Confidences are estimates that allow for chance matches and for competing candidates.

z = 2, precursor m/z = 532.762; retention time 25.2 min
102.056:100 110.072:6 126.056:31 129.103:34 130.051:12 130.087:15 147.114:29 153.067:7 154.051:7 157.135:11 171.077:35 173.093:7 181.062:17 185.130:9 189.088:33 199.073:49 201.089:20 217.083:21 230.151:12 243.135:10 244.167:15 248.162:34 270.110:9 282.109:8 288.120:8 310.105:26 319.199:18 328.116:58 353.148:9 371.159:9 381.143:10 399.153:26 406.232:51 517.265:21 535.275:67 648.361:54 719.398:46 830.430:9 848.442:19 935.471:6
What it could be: {"ESEALESATK": 0.99}
Modifications: none
Elemental formula: C43H73N11O20
Bonds covered: 9 of 9
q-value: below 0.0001
Taxon: Candida albicans
Order taken from the database: none
Fragment ions:
102.056 → a1
535.275 → y5
328.116 → b3-18
648.361 → y6
406.232 → y4
199.073 → b2-18
719.398 → y7
129.103 → y1-18
248.162 → y2
189.088 → a2
147.114 → y1
399.153 → b4-18
517.265 → y5-18
217.083 → b2
201.089 → int(EA)
848.442 → y8
319.199 → y3
130.087 → y1-17
230.151 → y2-18
157.135 → int(AL-28)
243.135 → int(LE)
830.430 → y8-18
270.110 → int(SEA-18)
185.130 → int(AL)
288.120 → int(SEA)
173.093 → int(AT)
935.471 → y9

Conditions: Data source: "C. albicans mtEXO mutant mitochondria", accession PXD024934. The origin of the sample is Candida albicans. The sample: material: isolated mitochondria; extract: FASP trypsin digest. Cleavage enzyme: trypsin. MS/MS on LTQ Orbitrap Elite, fragmentation by HCD.